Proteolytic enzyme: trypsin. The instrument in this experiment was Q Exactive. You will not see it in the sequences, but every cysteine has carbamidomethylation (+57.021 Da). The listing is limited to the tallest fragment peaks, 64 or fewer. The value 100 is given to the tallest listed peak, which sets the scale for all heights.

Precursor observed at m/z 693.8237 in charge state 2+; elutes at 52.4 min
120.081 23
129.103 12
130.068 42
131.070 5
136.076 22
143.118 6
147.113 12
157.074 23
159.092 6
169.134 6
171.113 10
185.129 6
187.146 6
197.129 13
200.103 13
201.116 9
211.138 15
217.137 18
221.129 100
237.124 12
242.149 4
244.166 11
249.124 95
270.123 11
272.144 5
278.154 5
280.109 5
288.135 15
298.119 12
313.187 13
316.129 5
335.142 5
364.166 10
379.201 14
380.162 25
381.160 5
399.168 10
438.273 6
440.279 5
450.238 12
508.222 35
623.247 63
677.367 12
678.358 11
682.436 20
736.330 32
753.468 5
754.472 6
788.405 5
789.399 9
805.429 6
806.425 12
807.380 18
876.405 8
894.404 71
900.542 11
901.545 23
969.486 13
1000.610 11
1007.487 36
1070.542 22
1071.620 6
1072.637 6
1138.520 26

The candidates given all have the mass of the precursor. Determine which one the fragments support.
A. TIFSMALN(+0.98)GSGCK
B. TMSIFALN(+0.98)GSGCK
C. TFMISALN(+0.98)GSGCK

C

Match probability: 99%
Assignments: 120.08: imm. F, 129.10: y1-H2O, 147.11: y1, 185.13: internal-AL, 221.13: a2, 249.12: b2, 364.17: y3, 380.16: b3, 508.22: y5, 623.25: y6, 736.33: y7, 807.38: y8, 894.40: y9, 1007.49: y10, 1138.52: y11